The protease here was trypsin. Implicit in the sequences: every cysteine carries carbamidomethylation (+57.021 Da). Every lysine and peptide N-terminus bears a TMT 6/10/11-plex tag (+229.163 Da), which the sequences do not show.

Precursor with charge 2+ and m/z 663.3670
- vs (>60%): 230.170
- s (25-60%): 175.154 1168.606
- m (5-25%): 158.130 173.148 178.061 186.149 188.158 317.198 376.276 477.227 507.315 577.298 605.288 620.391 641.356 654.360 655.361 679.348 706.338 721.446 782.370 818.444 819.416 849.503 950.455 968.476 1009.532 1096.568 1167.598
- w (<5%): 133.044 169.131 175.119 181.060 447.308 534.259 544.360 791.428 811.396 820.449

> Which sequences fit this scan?
SCQTLMK 0.99

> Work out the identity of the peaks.
376.276: y_1; 507.315: y_2; 620.391: y_3; 721.446: y_4; 849.503: y_5; 1009.532: y_6; 317.198: b_1; 477.227: b_2; 605.288: b_3; 706.338: b_4; 819.416: b_5; 950.455: b_6; 577.298: a_3; 791.428: a_5; 654.360: precursor-H2O^2; 133.044: immonium C(cam); 230.170: intact tag

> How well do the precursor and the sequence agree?
The error is -4.1 ppm, given a calculated m/z of 663.3697.